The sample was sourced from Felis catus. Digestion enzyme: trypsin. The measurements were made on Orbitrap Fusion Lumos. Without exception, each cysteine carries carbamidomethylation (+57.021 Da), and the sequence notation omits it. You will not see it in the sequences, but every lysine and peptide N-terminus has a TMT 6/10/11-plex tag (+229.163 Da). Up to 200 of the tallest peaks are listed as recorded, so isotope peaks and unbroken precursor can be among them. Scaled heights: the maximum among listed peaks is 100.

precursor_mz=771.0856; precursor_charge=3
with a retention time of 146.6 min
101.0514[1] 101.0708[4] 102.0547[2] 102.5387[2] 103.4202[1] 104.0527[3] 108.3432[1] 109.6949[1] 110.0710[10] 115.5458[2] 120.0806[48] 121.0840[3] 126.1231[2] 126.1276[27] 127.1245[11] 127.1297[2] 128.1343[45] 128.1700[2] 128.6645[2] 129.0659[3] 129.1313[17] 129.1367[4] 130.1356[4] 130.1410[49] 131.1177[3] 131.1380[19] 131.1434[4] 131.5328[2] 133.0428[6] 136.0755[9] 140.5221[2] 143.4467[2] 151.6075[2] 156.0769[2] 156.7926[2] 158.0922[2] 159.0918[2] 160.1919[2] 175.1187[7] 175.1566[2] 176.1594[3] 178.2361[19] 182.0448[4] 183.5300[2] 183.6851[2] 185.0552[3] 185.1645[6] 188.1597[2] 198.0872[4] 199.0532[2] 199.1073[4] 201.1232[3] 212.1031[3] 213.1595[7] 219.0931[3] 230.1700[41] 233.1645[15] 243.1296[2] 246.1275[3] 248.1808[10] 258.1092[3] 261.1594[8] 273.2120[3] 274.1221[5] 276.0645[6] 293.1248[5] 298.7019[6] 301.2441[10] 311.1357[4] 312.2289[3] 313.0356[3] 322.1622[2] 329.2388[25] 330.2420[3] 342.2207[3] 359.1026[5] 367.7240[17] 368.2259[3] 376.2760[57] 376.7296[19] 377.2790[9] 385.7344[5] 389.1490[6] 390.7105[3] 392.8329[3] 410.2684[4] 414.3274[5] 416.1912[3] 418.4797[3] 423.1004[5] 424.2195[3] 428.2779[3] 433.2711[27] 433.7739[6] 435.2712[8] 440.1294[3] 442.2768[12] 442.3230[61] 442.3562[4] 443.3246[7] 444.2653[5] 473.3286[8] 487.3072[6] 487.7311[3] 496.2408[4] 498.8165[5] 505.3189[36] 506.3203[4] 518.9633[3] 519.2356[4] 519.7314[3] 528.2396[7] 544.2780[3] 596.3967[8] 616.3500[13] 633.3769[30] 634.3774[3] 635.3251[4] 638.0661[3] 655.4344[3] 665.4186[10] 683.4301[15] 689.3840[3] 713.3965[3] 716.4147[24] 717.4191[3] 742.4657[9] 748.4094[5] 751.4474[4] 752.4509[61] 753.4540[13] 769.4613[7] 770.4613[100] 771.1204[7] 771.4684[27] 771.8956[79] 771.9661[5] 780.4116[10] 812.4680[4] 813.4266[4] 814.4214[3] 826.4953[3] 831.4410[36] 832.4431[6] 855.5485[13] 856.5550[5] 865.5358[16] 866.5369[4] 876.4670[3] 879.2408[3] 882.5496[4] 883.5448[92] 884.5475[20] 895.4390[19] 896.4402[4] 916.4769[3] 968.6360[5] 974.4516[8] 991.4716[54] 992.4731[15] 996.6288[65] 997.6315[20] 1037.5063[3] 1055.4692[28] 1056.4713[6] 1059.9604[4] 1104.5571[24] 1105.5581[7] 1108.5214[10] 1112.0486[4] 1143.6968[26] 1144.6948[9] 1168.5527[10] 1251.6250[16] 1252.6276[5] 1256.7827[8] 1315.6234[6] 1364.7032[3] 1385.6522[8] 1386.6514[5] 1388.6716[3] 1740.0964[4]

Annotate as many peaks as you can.
- 376.28: y(1) +K
- 505.32: y(2) +E
- 633.38: y(3) +Q
- 780.41: y(4) +M[Oxidation]
- 390.71: y(4)(2+)
- 895.44: y(5) +D
- 1055.47: y(6) +C
- 528.24: y(6)(2+)
- 1168.55: y(7) +L
- 1315.62: y(8) +F
- 329.24: b(1) +V
- 442.32: b(2) +L
- 596.40: b(4) +PG
- 683.43: b(5) +S
- 883.54: b(7) +SI
- 996.63: b(8) +L
- 1143.70: b(9) +F
- 1256.78: b(10) +L
- 487.31: y(2)-H2O
- 616.35: y(3)-NH3
- 716.41: y(4)-CH4SO
- 831.44: y(5)-CH4SO
- 991.47: y(6)-CH4SO
- 496.24: y(6)-CH4SO(2+)
- 519.24: y(6)-H2O(2+)
- 1104.56: y(7)-CH4SO
- 1251.63: y(8)-CH4SO
- 1364.70: y(9)-CH4SO
- 665.42: b(5)-H2O
- 752.45: b(6)-H2O
- 865.54: b(7)-H2O
- 301.24: a(1)
- 414.33: a(2)
- 655.43: a(5)
- 855.55: a(7)
- 968.64: a(8)
- 201.12: internal-SI
- 233.16: internal-LF-CO
- 246.13: internal-LC-CO
- 258.11: internal-QE
- 261.16: internal-LF
- 274.12: internal-LC
- 276.06: internal-CD
- 389.15: internal-LCD
- 423.10: internal-CDM[Oxidation]
- 101.07: immonium Q
- 102.05: immonium E
- 104.05: immonium M
- 120.08: immonium F
- 133.04: immonium C(cam)
- 230.17: tag ion
- 126.12: reporter
- 126.13: reporter
- 127.12: reporter
- 127.13: reporter
- 128.13: reporter
- 129.13: reporter
- 129.14: reporter
- 130.14: reporter
- 130.14: reporter
- 131.14: reporter
- 131.14: reporter
- 121.08: immonium F iso1
- 330.24: b(1) iso1
- 377.28: y(1) iso1
- 443.32: b(2) iso1
- 506.32: y(2) iso1
- 634.38: y(3) iso1
- 717.42: y(4)-CH4SO iso1
- 753.45: b(6)-H2O iso1
- 832.44: y(5)-CH4SO iso1
- 856.56: a(7) iso1
- 866.54: b(7)-H2O iso1
- 884.55: b(7) iso1
- 896.44: y(5) iso1
- 992.47: y(6)-CH4SO iso1
- 997.63: b(8) iso1
- 1056.47: y(6) iso1
- 1105.56: y(7)-CH4SO iso1
- 1144.69: b(9) iso1
- 1252.63: y(8)-CH4SO iso1

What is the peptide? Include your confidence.
VLPGSSILFLCDM[Oxidation]QEK
ID confidence: high
Other contenders: none
Probable co-eluting peptide: FEELNMDLFR, 2+, precursor 771.89. Ions: y(1) 175.12, y(3) 435.27, b(3) 635.33, b(4) 748.41, y(8) 1037.51, b(7) 1108.52